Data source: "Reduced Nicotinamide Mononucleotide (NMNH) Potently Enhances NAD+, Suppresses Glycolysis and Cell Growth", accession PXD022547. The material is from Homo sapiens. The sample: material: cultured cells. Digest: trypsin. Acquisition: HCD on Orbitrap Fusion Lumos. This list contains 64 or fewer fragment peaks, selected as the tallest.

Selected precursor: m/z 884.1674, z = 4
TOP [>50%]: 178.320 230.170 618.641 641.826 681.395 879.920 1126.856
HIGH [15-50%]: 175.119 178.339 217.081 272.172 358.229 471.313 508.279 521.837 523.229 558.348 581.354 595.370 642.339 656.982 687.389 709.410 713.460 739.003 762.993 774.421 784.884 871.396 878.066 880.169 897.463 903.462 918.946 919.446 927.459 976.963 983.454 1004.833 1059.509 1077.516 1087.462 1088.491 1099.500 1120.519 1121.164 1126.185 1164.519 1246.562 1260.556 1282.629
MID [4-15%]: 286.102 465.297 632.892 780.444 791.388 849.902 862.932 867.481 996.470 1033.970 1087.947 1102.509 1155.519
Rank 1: (+229.16)-QLSESESSLEMDDERYFNEMSAQGLRPR
P(correct): 99%
Modifications: a TMT 6/10/11-plex tag on the N-terminus
Chemical formula: C144[13C]4H234N41[15N]O54S2
Theoretical neutral mass: 3532.6402 Da
Share of listed intensity explained: 45%
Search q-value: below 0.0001
Source protein: Coiled-coil domain-containing protein 6 (CCDC6, Q16204)
Protein's organism: Homo sapiens
Measured neutral mass: 3532.640 Da
Residues the ladder does not order: S7-E10, M11-D12, Y16-E19, M20-R26
Fragment annotation: 175.119 y1, 230.170 intact tag, 272.172 y2, 358.229 b1, 471.313 b2, 508.279 y9^2, 558.348 b3, 581.354 y5-17, 618.641 y15^3, 656.982 y16^3, 687.389 b4, 709.410 y6-17, 739.003 y18^3, 774.421 b5, 780.444 y7-17, 784.884 y13^2, 862.932 y14^2, 867.481 y8-17, 879.920 parent-17^4, 880.169 parent-17^4 M+1, 903.462 b6, 918.946 y15-17^2, 919.446 y15-17^2 M+1, 927.459 y15^2, 983.454 b15^2, 1033.970 y17-17^2, 1059.509 b8-18, 1099.500 y18-17^2, 1120.519 b27^3